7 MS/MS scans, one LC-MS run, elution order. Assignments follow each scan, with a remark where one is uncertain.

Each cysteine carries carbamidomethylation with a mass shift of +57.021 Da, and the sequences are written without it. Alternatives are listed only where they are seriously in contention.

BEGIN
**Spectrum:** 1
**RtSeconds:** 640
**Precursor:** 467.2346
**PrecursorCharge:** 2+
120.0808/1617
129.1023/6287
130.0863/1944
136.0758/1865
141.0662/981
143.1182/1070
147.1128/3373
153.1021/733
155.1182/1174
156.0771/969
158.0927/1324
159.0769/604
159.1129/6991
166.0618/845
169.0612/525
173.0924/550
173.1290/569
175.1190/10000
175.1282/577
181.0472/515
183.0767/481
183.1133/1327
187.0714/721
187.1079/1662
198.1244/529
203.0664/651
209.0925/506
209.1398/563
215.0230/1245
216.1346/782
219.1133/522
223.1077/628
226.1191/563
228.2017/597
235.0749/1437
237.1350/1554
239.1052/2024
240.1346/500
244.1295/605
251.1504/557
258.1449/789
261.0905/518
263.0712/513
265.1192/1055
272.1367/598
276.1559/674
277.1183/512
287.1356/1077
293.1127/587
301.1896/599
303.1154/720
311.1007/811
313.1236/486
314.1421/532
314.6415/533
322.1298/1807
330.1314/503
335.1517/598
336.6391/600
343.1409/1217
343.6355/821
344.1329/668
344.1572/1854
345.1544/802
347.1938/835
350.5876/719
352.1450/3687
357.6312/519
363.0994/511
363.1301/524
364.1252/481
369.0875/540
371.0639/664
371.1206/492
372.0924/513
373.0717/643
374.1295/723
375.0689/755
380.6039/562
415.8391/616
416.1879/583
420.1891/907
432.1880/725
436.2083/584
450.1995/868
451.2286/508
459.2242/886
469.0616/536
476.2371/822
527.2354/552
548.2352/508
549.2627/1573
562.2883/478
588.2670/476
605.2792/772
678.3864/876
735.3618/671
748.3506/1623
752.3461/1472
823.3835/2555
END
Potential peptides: {"KENSGAAEK": 0.85, "something unlisted": 0.15}
Mods: none; Elemental formula: C37H64N12O16; Monoisotopic mass: 932.4563 Da; Protein: Insulin-like growth factor 2 mRNA-binding protein 2 (IGF2BP2, Q9Y6M1); Protein positions: 232-240
Peak assignments: 129.1023 y1-H2O, 130.0863 y1-NH3, 147.1128 y1, 240.1346 b2-H2O, 258.1449 b2, 276.1559 y2, 347.1938 y3, 459.2242 b4, 562.2883 y6

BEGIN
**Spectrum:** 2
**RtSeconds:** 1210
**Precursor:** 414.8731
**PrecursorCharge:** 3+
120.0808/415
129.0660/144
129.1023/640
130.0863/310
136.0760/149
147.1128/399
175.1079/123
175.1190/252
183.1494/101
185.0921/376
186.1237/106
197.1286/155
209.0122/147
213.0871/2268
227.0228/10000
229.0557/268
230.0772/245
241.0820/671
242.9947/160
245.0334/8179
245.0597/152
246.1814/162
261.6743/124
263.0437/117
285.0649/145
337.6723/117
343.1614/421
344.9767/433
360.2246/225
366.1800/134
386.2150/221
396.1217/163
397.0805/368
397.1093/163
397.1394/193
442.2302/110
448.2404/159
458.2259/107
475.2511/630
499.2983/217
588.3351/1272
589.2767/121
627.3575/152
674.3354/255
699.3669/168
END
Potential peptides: {"FLHQQPANCK": 0.40, "something unlisted": 0.60}
Peak assignments: 120.0808 F immonium, 129.1023 y1-H2O, 130.0863 y1-NH3, 147.1128 y1, 589.2767 y5

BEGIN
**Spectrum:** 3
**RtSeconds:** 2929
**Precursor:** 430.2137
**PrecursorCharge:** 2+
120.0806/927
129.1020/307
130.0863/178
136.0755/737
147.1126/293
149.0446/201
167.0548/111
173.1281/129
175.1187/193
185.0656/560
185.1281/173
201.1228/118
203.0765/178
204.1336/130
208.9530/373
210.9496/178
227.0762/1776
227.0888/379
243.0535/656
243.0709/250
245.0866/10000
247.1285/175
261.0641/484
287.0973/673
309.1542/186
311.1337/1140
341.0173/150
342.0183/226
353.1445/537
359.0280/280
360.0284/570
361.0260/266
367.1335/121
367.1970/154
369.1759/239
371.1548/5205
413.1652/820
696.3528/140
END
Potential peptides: {"YSLEYGK": 0.70, "something unlisted": 0.30}
Peak assignments: 129.1020 y1-H2O, 130.0863 y1-NH3, 136.0755 Y immonium, 147.1126 y1, 204.1336 y2, 367.1970 y3, 696.3528 y6

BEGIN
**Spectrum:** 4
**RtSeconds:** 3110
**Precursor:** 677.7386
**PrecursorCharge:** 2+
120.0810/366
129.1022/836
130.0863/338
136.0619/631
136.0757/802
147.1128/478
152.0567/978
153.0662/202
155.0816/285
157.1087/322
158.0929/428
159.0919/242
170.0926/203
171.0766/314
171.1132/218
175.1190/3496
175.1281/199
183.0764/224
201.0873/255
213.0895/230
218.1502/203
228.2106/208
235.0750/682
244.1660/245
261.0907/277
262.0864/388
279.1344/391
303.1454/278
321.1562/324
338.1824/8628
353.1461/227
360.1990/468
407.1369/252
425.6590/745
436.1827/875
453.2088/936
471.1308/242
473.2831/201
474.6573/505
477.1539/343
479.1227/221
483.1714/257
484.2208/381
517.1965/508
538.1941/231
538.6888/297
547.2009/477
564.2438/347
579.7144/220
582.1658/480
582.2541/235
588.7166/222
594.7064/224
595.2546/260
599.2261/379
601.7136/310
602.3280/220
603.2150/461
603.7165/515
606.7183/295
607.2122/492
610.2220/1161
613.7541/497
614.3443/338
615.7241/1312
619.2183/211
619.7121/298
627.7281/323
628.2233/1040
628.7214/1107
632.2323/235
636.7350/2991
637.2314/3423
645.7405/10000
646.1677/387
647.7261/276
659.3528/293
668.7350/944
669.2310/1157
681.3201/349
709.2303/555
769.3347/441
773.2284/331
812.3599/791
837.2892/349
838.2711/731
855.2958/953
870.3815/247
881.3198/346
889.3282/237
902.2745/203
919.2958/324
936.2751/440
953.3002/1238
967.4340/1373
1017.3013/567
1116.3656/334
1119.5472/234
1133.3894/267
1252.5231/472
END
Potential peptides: {"NM[Oxidation]QDMVEDYR + a calcium ion in place of two protons (+37.947 Da) (site open)": 0.90}
Protein: Keratin, type II cytoskeletal 1 (KRT1, P04264); Protein positions: 258-267
Peak assignments: 136.0757 Y immonium, 157.1087 y1-H2O, 158.0929 y1-NH3, 175.1190 y1, 262.0864 b2, 321.1562 y2-NH3, 338.1824 y2, 436.1827 y3-NH3, 453.2088 y3, 474.6573 y7-NH3^2, 479.1227 b4-CH4SO, 483.1714 y7^2, 538.1941 y8-H2O^2, 538.6888 y8-NH3^2, 547.2009 y8^2, 564.2438 y4-H2O, 582.2541 y4, 645.7405 p-CH4SO^2, 668.7350 p-H2O^2, 669.2310 p-NH3^2, 681.3201 y5, 709.2303 b6-CH4SO, 773.2284 b6, 812.3599 y6, 838.2711 b7-CH4SO, 902.2745 b7, 953.3002 b8-CH4SO, 1017.3013 b8, 1116.3656 b9-CH4SO

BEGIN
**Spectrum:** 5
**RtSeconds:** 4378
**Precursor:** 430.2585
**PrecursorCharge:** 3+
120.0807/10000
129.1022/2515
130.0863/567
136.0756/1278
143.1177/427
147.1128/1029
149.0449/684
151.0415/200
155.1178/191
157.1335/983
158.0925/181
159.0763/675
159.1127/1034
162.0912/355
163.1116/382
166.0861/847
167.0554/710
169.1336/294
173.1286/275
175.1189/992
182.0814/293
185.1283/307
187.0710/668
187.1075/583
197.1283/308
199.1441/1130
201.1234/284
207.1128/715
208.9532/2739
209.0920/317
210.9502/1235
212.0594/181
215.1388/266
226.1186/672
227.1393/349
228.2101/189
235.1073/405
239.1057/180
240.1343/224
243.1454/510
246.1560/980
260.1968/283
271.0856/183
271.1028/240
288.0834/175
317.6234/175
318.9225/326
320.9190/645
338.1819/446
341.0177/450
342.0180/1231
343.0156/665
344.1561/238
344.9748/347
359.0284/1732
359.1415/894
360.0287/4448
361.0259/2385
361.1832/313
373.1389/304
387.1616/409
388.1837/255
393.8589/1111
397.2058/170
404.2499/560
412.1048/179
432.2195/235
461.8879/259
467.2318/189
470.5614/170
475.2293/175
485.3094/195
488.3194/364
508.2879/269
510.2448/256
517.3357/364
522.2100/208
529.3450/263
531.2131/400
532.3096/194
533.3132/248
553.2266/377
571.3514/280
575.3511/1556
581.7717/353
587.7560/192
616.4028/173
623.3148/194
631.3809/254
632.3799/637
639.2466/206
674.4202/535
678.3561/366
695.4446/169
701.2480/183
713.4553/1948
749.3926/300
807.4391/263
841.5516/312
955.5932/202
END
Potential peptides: {"FSVNKPVIGSLK": 0.99}
Mods: none; Elemental formula: C60H101N15O16; Monoisotopic mass: 1287.7551 Da; Protein: Peroxisomal acyl-coenzyme A oxidase 3 (ACOX3, O15254); Protein positions: 686-697
Peak assignments: 120.0807 F immonium, 129.1022 y1-H2O, 130.0863 y1-NH3, 147.1128 y1, 207.1128 a2, 235.1073 b2, 260.1968 y2, 404.2499 y4, 517.3357 y5, 571.3514 y11^2, 616.4028 y6, 695.4446 y7-H2O, 713.4553 y7, 841.5516 y8, 955.5932 y9

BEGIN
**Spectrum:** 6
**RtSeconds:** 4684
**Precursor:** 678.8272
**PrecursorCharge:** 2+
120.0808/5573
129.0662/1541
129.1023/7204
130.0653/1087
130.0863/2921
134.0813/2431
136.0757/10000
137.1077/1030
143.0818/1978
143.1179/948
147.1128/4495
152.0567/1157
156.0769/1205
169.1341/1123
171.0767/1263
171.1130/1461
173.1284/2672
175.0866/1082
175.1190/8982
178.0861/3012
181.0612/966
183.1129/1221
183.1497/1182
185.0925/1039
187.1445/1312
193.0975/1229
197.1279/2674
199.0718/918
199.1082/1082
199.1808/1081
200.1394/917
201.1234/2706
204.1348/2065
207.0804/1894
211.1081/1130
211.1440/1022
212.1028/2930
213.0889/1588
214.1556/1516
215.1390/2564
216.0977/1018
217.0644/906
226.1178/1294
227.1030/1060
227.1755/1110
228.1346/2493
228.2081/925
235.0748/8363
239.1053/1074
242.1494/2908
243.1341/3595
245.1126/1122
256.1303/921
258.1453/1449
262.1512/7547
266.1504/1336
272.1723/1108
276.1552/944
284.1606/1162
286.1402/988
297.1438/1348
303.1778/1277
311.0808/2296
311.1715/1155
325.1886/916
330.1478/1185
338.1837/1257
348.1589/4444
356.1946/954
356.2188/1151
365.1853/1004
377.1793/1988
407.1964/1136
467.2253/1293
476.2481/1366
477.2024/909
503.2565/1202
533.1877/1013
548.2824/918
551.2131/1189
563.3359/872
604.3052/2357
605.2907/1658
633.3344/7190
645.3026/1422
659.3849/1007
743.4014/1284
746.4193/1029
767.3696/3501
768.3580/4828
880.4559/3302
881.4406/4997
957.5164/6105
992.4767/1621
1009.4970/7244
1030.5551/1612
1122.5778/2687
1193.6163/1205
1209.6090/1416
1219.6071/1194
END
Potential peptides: {"M[Oxidation]SLQ[Deamidated]LYQVDSR": 0.65, "M[Oxidation]SLQLYQ[Deamidated]VDSR": 0.30}
Protein: 5'-AMP-activated protein kinase catalytic subunit alpha-1 (PRKAA1, Q13131); Protein positions: 458-468
Peak assignments (best match): 136.0757 Y immonium, 171.0767 b2-CH4SO, 175.1190 y1, 207.0804 a2, 217.0644 b2-H2O, 235.0748 b2, 262.1512 y2, 284.1606 b3-CH4SO, 330.1478 b3-H2O, 348.1589 b3, 356.2188 int LQ[Deamidated]L, 377.1793 y3, 476.2481 y4, 477.2024 b4, 604.3052 y5, 767.3696 y6, 880.4559 y7, 992.4767 y8-NH3, 1009.4970 y8, 1122.5778 y9, 1209.6090 y10

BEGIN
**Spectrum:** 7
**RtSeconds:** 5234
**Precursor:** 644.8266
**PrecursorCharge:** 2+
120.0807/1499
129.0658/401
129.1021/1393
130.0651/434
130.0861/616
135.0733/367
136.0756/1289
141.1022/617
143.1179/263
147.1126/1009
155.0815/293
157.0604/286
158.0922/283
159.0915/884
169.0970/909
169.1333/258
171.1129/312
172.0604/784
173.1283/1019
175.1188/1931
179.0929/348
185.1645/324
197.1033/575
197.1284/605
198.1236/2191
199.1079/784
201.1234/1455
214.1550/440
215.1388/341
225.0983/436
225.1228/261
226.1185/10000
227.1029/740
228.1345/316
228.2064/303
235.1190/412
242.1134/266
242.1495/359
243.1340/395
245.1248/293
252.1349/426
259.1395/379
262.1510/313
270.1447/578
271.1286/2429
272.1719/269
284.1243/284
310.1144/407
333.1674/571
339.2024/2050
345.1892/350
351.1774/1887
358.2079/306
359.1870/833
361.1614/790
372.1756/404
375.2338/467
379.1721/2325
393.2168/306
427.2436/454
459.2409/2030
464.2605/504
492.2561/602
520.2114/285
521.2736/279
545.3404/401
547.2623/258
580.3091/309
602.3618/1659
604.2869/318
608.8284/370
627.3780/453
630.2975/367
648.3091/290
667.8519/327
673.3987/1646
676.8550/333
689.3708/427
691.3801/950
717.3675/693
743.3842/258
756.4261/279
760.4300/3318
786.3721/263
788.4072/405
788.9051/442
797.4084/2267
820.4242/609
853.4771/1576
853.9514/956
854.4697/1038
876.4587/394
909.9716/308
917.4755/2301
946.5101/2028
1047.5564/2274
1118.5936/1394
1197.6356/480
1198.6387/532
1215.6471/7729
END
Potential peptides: {"[Acetyl]-EVTPEGLQM[Oxidation]VK": 0.40, "something unlisted": 0.60}
Peak assignments: 129.1021 y1-H2O, 130.0861 y1-NH3, 147.1126 y1, 172.0604 b1, 243.1340 a2, 271.1286 b2, 372.1756 b3, 393.2168 y3, 427.2436 y8-CH4SO^2, 459.2409 y8^2, 521.2736 y4, 627.3780 y6-CH4SO, 691.3801 y6, 756.4261 y7-CH4SO, 820.4242 y7, 853.4771 y8-CH4SO, 917.4755 y8

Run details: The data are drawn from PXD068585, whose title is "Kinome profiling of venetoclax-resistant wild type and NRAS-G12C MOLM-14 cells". The sample was prepared from Homo sapiens. The sample: strain: MOLM-14; material: cells; genotype: NRAS G12C; extract: multiplexed kinase inhibitor bead enrichment. Protease for the digest: trypsin. Fragmentation: HCD; instrument: Q Exactive HF.